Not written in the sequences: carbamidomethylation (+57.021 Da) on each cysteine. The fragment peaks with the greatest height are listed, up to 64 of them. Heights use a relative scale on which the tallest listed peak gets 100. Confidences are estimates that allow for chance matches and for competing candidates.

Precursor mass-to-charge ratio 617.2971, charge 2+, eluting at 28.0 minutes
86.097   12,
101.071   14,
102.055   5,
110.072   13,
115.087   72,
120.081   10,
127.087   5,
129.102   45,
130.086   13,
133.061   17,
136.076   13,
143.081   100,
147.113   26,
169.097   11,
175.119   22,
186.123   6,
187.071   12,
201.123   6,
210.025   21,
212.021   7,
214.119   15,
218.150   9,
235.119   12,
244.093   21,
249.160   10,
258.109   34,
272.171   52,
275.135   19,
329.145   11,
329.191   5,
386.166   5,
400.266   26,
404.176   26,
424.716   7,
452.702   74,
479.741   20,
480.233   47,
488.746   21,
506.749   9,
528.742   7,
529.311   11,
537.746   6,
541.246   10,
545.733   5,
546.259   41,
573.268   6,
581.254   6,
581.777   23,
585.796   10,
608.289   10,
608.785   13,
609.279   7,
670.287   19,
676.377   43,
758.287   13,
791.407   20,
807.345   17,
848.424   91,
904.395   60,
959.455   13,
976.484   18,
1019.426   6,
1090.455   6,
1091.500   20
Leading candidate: AADQGDFEKPR
ID confidence: very strong
Formula: C52H80N16O19 | Precursor mass error: +0.9 ppm | Matched intensity: 59% | Protein match: Epidermal growth factor receptor kinase substrate 8 (EPS8, Q12929) | Protein's organism: Homo sapiens | Residues the ladder does not order: none
Identified fragments: 175.119: y1 +R; 272.171: y2 +P; 400.266: y3 +K; 529.311: y4 +E; 676.377: y5 +F; 791.407: y6 +D; 848.424: y7 +G; 424.716: y7^2; 976.484: y8 +Q; 488.746: y8^2; 1091.500: y9 +D; 546.259: y9^2; 581.777: y10^2 +A; 143.081: b2 +AA; 258.109: b3 +D; 386.166: b4 +Q; 959.455: y8-NH3; 479.741: y8-H2O^2; 480.233: y8-NH3^2; 537.746: y9-NH3^2; 573.268: y10-NH3^2; 115.087: a2; 608.289: precursor-H2O^2; 608.785: precursor-NH3^2; 187.071: internal AD; 244.093: internal DQ; 101.071: imm(Q); 102.055: imm(E); 120.081: imm(F)

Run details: The material is from Homo sapiens. The sample: material: lung tissue; clinical group: lung adenocarcinoma tumor; method: nanoLC-MS/MS, Q Exactive Plus, data-dependent, label-free. Which fragmentation method? HCD.